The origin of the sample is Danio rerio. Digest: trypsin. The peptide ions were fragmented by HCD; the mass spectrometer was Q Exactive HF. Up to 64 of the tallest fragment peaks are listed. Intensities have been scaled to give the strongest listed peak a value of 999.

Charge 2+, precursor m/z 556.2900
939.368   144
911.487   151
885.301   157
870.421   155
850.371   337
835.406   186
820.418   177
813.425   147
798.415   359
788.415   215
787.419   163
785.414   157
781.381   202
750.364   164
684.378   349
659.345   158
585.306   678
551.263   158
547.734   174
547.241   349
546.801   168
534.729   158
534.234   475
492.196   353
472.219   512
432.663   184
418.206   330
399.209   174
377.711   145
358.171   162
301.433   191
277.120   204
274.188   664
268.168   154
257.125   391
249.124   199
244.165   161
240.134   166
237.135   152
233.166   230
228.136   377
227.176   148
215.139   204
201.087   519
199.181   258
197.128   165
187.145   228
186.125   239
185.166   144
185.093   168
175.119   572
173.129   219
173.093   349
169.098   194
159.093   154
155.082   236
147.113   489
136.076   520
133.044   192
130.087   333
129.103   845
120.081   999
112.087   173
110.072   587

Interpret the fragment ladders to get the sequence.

Precursor record: m/z 556.2900 | charge 2+ | neutral mass 1110.565 Da.

y series read C-terminus first; origin at water plus a proton (19.018):
y2 257.125: +238.107 = tentatively H + T, order unknown
y3 358.171: +101.046 = T
y4 472.219: +114.048 = N
y5 585.306: +113.087 = L/I
y6 684.378: +99.072 = V
y7 798.415: +114.037 = N
y8 911.487: +113.072 = L/I
From the last y ion up to MH+: 200.09 = tentatively A + E, order unknown

Partial sequence: [200.09 Da]LNVLNT[238.107 Da]. Leu and Ile weigh the same, so both are written L.

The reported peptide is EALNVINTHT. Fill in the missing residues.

EA weighs 200.080, for the gap of 200.09.
HT weighs 238.107, for the gap of 238.107.
The whole peptide comes to 1110.567 Da, against 1110.565 measured.

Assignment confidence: 0.99
Interpreted peaks:
  257.125 y2
  358.171 y3
  472.219 y4
  585.306 y5
  684.378 y6
  798.415 y7
  911.487 y8
  201.087 b2
  781.381 y7-NH3
  173.093 a2
  110.072 imm. H